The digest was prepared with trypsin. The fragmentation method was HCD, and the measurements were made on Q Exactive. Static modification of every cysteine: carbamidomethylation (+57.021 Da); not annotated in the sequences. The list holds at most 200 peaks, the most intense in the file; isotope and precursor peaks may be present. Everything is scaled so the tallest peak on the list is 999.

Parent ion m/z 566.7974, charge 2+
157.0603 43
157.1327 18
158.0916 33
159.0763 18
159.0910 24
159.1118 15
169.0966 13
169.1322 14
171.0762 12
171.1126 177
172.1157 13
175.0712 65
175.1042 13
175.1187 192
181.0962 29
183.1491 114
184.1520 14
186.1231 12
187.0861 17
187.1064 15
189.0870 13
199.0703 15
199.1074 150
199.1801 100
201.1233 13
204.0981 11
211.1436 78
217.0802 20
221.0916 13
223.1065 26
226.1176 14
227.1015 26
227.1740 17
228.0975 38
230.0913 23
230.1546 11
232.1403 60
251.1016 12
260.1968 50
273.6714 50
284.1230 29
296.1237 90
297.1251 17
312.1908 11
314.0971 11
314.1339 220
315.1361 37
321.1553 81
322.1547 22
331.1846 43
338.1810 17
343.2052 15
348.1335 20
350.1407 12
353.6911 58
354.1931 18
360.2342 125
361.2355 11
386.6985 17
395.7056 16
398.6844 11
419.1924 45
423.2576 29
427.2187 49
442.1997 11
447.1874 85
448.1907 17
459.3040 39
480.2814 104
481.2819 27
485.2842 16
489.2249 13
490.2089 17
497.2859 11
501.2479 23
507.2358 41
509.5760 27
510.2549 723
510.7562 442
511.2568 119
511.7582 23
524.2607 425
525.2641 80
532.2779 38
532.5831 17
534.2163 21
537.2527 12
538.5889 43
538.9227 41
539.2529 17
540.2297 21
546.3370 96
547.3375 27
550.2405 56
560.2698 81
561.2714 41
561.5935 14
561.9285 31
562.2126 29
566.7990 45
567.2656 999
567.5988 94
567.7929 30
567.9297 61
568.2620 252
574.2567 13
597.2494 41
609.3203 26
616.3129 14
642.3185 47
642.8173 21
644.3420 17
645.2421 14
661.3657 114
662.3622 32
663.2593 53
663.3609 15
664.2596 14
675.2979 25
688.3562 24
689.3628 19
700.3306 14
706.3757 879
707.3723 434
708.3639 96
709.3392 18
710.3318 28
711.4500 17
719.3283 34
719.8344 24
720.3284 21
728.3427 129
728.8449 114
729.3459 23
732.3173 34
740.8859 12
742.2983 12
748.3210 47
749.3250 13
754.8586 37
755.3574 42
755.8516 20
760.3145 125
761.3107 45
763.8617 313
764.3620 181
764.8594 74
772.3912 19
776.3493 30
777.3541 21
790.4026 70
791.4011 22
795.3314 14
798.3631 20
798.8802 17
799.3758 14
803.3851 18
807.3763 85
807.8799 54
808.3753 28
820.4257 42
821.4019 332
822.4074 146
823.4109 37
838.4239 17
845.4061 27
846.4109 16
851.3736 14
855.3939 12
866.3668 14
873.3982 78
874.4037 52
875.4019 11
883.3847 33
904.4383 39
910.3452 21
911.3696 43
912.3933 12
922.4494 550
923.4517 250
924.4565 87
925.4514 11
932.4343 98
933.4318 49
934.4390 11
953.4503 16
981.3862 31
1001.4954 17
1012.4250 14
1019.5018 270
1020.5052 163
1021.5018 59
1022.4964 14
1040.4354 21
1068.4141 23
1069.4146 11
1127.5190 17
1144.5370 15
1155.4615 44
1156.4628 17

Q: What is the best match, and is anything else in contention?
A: IPTDPEGYIK
Confidence: 0.99

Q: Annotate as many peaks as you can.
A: 706.3757 y6+, 510.2549 y9++, 922.4494 y8+, 510.7562 y9++ isotope, 821.4019 y7+, 1019.5018 y9+, 923.4517 y8+ isotope, 314.1339 int(PTD), 171.1126 int(PT-CO), 1020.5052 y9+ isotope, 199.1074 int(PT), 822.4074 y7+ isotope, 511.2568 y9++ 2nd isotope, 183.1491 a2+, 480.2814 y4+, 296.1237 int(PTD-H2O), 924.4565 y8+ 2nd isotope, 447.1874 int(PEGY), 560.2698 int(PEGYI), 211.1436 b2+, 873.3982 b8+, 1021.5018 y9+ 2nd isotope, 353.6911 y6++, 874.4037 b8+ isotope, 260.1968 y2+, 427.2187 b4+, 566.7990 p++, 597.2494 int(PTDPEG), 561.2714 int(PEGYI) isotope, 904.4383 y8-H2O+, 823.4109 y7+ 2nd isotope, 315.1361 int(PTD) isotope, 181.0962 int(PT-H2O), 284.1230 int(PEG), 423.2576 y3+, 710.3318 b7+, 845.4061 a8+, 481.2819 y4+ isotope, 227.1015 int(PE), 609.3203 y5+, 501.2479 y9-H2O++, 511.7582 y9++ 3rd isotope, 540.2297 int(PTDPE), 217.0802 int(TD), 354.1931 y6++ isotope, 803.3851 y7-H2O+, 448.1907 int(PEGY) isotope, 1001.4954 y9-H2O+, 297.1251 int(PTD-H2O) isotope, 846.4109 a8+ isotope, 199.0703 int(TD-H2O), 184.1520 a2+ isotope, 1022.4964 y9+ 3rd isotope, 189.0870 int(TD-CO), 221.0916 int(GY), 172.1157 int(PT-CO) isotope, 855.3939 b8-H2O+, 312.1908 b3+, 875.4019 b8+ 2nd isotope

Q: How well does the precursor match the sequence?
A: The m/z should be 566.7979 in theory, so the error is -0.8 ppm.